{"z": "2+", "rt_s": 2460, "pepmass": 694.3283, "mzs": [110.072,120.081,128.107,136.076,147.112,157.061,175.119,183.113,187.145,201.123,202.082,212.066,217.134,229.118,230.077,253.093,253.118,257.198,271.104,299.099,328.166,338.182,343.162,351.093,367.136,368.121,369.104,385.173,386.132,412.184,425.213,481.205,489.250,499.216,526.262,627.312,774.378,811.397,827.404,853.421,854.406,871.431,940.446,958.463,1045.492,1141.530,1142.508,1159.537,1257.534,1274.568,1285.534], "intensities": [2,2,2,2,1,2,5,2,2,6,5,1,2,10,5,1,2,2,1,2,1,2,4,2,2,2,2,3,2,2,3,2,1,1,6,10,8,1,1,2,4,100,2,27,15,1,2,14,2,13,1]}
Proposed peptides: {"IDNSSPFTTSYR": "99%"}
PTMs: none
Elemental formula: C60H90N16O22
Monoisotopic mass: 1386.6416 Da
Precursor error: +0.4 ppm
Matched intensity: 85%
Organism: Schistosoma mansoni
Precursor neutral mass: 1386.642 Da
Residues whose order the peaks leave open: none
Explained peaks: Imm-F at 120.081; Imm-Y at 136.076; y1 at 175.119; a2 at 201.123; internal NS at 202.082; b2 at 229.118; internal DN at 230.077; y2 at 338.182; b3 at 343.162; b4-H2O at 412.184; y3 at 425.213; b5-H2O at 499.216; y4 at 526.262; y5 at 627.312; y6 at 774.378; y7-H2O at 853.421; y7-NH3 at 854.406; y7 at 871.431; y8-H2O at 940.446; y8 at 958.463; y9 at 1045.492; y10-H2O at 1141.530; y10-NH3 at 1142.508; y10 at 1159.537; y11-NH3 at 1257.534; y11 at 1274.568

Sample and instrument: This one is from Schistosoma mansoni. Recorded for this sample: material: esophageal fragment; time: adult, 45 days after mouse infection. Protease: trypsin.